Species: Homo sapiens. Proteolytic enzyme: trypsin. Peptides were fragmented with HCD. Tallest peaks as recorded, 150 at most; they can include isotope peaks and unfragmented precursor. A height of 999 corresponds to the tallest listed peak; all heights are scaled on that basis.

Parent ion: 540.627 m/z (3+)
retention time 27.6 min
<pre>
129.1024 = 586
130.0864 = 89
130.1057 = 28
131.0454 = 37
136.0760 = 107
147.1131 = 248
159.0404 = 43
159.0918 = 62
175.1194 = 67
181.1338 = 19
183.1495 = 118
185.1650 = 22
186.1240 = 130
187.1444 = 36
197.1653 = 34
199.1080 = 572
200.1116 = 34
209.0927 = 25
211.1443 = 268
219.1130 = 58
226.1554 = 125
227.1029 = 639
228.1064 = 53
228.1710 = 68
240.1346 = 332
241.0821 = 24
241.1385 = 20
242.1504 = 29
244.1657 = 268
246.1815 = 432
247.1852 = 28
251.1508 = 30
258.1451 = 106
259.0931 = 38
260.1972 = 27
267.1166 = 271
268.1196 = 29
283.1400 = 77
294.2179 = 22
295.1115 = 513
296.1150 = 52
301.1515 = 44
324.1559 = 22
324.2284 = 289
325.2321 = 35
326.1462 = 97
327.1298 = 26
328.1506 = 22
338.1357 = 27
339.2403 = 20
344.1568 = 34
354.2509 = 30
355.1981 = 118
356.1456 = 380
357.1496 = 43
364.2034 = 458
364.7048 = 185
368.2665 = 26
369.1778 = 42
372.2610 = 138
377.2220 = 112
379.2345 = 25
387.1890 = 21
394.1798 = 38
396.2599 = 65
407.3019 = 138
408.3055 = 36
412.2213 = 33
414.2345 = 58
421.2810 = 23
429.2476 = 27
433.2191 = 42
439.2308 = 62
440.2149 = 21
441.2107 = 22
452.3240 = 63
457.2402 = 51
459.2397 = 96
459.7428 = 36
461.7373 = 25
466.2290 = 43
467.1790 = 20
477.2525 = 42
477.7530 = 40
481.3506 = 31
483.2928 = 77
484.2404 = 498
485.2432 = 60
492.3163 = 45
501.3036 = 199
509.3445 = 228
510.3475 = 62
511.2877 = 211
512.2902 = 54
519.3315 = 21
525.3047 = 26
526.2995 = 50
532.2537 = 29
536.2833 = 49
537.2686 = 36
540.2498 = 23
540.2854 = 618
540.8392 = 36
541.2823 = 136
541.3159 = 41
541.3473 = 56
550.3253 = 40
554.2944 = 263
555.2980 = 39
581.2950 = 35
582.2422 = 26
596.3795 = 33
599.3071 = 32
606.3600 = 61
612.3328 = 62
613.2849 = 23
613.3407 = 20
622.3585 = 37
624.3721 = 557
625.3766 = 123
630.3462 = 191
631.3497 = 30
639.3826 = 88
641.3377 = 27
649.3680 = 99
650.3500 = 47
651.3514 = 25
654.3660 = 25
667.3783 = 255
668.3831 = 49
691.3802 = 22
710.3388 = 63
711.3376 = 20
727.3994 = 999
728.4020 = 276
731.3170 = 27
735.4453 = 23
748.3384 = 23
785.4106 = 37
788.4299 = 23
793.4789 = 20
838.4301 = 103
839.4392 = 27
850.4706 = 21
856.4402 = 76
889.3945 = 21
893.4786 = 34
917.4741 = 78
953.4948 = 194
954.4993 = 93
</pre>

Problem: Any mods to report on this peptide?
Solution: Yes, the following: carbamylation on the N-terminus.

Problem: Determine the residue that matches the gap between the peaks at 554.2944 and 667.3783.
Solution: The match is leucine or isoleucine (L/I): gap 113.0839, residue mass 113.0841.

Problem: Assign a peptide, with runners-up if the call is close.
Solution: [+43.0058]-DGKPLLPEPEEKPK
Estimated probability: 98%

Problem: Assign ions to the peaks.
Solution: 129.1024 y(1)-H2O; 130.0864 y(1)-NH3; 130.1057 y(1)-H2O M+1; 131.0454 a(1); 147.1131 y(1); 159.0404 b(1); 226.1554 y(2)-H2O; 242.1504 y(4)-H2O²⁺; 244.1657 y(2); 324.1559 internal PEP; 324.2284 internal PLL; 325.2321 internal PLL M+1; 326.1462 b(3)-H2O; 327.1298 b(3)-NH3; 338.1357 internal EPE-H2O; 339.2403 internal KPL; 344.1568 b(3); 354.2509 y(3)-H2O; 355.1981 y(6)-H2O²⁺; 356.1456 internal EPE; 357.1496 internal EPE M+1; 364.2034 y(6)²⁺; 364.7048 y(6)²⁺ M+1; 369.1778 internal EEK-H2O; 372.2610 y(3); 387.1890 internal EEK; 396.2599 internal GKPL; 421.2810 internal PLLP; 441.2107 b(4); 452.3240 internal KPLL; 477.2525 y(8)²⁺; 477.7530 y(8)²⁺ M+1; 483.2928 y(4)-H2O; 484.2404 internal PEEK; 485.2432 internal PEEK M+1; 501.3036 y(4); 526.2995 a(5); 536.2833 b(5)-H2O; 537.2686 b(5)-NH3; 550.3253 internal PLLPE; 554.2944 b(5); 555.2980 b(5) M+1; 581.2950 internal PEEKP; 582.2422 internal PEPEE; 612.3328 y(5)-H2O; 613.3407 y(5)-H2O M+1; 630.3462 y(5); 631.3497 y(5) M+1; 639.3826 a(6); 649.3680 b(6)-H2O; 650.3500 b(6)-NH3; 651.3514 b(6)-NH3 M+1; 667.3783 b(6); 668.3831 b(6) M+1; 710.3388 internal PEPEEK; 711.3376 internal PEPEEK M+1; 727.3994 y(6); 728.4020 y(6) M+1; 838.4301 y(7)-H2O; 839.4392 y(7)-H2O M+1; 856.4402 y(7); 893.4786 b(8); 953.4948 y(8); 954.4993 y(8) M+1

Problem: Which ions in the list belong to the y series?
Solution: y1, y2, y3, y4, y5, y6, y7 and y8.

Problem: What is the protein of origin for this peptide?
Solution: Calpastatin (CAST, P20810), residues 348 to 361.